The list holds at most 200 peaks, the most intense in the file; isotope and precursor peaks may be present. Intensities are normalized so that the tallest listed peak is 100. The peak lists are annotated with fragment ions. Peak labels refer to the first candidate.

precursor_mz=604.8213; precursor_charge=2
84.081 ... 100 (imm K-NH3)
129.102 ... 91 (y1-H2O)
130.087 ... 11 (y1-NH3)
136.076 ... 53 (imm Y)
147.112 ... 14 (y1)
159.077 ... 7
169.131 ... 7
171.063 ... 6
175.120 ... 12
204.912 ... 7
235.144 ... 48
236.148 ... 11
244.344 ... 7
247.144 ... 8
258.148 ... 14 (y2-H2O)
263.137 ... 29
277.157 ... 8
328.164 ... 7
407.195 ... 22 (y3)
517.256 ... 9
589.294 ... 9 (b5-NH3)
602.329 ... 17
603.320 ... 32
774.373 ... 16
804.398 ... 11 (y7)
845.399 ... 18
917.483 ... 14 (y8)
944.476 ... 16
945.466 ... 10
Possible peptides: {"KYLSNPVMEK": "strong"}
Formula: C54H89N13O16S; Calculated monoisotopic mass: 1207.6271 Da; Mass error: +0.8 ppm; Share of listed intensity explained: 55%; Bonds covered: 4 of 9; Organism: Streptococcus pneumoniae; Observed mass: 1207.628 Da

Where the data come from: Organism(s): Streptococcus pneumoniae TIGR4. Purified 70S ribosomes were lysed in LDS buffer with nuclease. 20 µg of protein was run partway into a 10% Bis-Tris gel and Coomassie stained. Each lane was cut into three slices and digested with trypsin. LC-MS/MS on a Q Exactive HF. Sample conditions: strain: TIGR4; material: purified 70S ribosome; extract: in-gel trypsin digest, three gel slices. Proteins were cut into peptides with trypsin. Spectrometer: Q Exactive HF.